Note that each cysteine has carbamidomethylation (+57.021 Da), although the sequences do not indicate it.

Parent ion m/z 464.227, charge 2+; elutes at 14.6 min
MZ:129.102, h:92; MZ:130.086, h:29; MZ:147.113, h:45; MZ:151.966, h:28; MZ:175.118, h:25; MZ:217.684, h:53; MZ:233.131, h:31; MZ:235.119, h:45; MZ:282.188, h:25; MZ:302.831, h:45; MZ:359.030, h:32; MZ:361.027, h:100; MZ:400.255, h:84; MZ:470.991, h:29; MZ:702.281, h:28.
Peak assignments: 175.118 -> y1, 235.119 -> b2
Suggested sequence: HPGQVM[Oxidation]SR
Chance of being right: 0.90
Modifications: oxidation on M6; Theoretical neutral mass: 926.4392 Da; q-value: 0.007; Source protein: tRNA (cytidine/uridine-2'-O-)-methyltransferase TrmJ (trmJ, B4EZV0)

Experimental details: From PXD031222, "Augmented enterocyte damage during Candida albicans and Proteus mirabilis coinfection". The study covers Candida albicans and Proteus mirabilis HI4320. Sample conditions: strain: HI4320; medium: KBM cell culture medium; treatment: none (unconditioned medium); time: 5 h. The digestion used trypsin. Mass spectrometer: Q Exactive HF.